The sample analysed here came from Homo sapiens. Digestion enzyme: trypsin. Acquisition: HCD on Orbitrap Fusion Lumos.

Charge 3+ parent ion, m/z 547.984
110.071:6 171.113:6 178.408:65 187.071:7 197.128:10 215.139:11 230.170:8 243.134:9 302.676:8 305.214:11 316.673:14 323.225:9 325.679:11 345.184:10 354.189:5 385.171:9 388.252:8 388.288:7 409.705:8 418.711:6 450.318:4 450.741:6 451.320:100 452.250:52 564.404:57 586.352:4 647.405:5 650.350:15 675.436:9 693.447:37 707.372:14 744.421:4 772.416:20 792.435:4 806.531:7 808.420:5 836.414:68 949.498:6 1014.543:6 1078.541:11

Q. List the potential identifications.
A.
#1 [TMTpro]-M[Oxidation]PTGEIEIK[TMTpro], probability 99%

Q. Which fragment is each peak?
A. 187.071 [int(GE)]; 215.139 [int(EI-CO)]; 243.134 [int(EI)]; 305.214 [tag ion]; 385.171 [int(PTGE)]; 451.320 [y1]; 452.250 [b1]; 564.404 [y2]; 586.352 [b3-CH4SO]; 650.350 [b3]; 675.436 [y3-H2O]; 693.447 [y3]; 707.372 [b4]; 772.416 [b5-CH4SO]; 806.531 [y4]; 808.420 [a5]; 836.414 [b5]; 949.498 [b6]; 1014.543 [b7-CH4SO]; 1078.541 [b7]

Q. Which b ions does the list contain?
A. b1, b3, b4, b5, b6 and b7.

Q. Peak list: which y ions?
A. y1, y2, y3 and y4.

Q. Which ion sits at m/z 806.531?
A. That peak, m/z 806.531, is y4: the last 4 residues (IEIK), charge 1+.

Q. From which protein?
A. Aspartate--tRNA ligase, mitochondrial (DARS2, Q6PI48), residues 134 to 142.